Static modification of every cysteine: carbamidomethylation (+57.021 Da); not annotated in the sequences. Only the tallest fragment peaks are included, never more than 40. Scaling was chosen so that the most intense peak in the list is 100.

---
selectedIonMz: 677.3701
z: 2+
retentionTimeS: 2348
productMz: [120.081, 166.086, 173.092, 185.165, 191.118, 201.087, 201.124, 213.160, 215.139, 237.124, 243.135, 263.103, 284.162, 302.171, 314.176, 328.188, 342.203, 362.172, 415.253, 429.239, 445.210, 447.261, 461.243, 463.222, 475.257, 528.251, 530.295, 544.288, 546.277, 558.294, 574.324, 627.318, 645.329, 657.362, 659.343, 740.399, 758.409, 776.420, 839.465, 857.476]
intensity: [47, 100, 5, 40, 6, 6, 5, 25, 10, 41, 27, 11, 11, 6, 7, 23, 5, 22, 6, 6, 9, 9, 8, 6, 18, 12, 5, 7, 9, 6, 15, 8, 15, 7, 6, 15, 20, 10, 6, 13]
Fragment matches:
y1: 166.09
y2: 237.12
b2: 213.16
b3: 328.19
b4: 475.26
b5: 574.32
b7: 776.42
y4-H2O: 461.24
b6-H2O: 657.36
b7-H2O: 758.41
b8-H2O: 857.48
a2: 185.17
a4: 447.26
EA-CO internal: 173.09
EA internal: 201.09
VT internal: 201.12
LE-CO internal: 215.14
LE internal: 243.14
DF internal: 263.10
VTT-H2O internal: 284.16
VTT internal: 302.17
VLE internal: 342.20
VDF internal: 362.17
TTVL internal: 415.25
DFVT internal: 463.22
immonium F: 120.08
ID: LVDFVTTVLEAF, 99%
Modifications: none | Theoretical neutral mass: 1352.7228 Da | Mass error: +2.1 ppm | Intensity explained: 81% | Order not shown by the fragments: L1-V2, V8-E10

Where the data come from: Sample: Fusobacterium nucleatum subsp. nucleatum ATCC 23726. Sample details: strain: ATCC 23726. enzyme=trypsin. For these measurements the instrument was Orbitrap Fusion and fragmentation was done by HCD.